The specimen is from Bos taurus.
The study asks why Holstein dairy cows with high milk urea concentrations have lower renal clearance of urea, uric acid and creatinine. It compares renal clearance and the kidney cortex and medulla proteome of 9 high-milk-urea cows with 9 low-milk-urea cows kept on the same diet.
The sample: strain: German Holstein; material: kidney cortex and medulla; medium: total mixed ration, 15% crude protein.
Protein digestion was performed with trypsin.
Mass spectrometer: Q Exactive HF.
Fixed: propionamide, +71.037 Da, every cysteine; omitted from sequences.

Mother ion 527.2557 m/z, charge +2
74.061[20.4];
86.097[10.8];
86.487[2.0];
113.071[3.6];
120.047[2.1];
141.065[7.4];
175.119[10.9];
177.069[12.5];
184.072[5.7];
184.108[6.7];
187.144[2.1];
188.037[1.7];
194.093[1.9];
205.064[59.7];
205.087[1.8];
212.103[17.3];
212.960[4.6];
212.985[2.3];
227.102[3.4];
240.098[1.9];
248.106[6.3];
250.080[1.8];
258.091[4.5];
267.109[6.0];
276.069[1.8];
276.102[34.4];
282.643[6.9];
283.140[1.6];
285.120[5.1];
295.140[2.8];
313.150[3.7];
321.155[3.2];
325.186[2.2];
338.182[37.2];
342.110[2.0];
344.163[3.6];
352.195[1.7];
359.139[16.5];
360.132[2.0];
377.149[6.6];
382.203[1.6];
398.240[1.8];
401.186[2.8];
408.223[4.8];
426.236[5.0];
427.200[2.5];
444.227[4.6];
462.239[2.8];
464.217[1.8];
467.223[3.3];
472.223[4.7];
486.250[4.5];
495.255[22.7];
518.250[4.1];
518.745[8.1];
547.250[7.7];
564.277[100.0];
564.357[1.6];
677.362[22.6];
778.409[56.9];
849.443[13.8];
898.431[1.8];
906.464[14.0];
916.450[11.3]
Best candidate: M[Oxidation]GATLPEYR (confidence 99%)
Calculated monoisotopic mass: 1052.4961 Da
Backbone bonds with an ion: 8 of 8
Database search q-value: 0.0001
Observed mass: 1052.497 Da
Peak identities:
74.061  imm. T
86.097  imm. L/I
120.047  a1
141.065  b2-CH4SO
175.119  y1
177.069  a2
205.064  b2
212.103  b3-CH4SO
227.102  int. PE
248.106  a3
258.091  b3-H2O
276.102  b3
282.643  y4++
313.150  b4-CH4SO
321.155  y2-NH3
338.182  y2
359.139  b4-H2O
377.149  b4
426.236  b5-CH4SO
467.223  y3
472.223  b5-H2O
495.255  prec-CH4SO++
518.250  prec-H2O++
518.745  prec-NH3++
547.250  y4-NH3
564.277  y4
677.362  y5
778.409  y6
849.443  y7
906.464  y8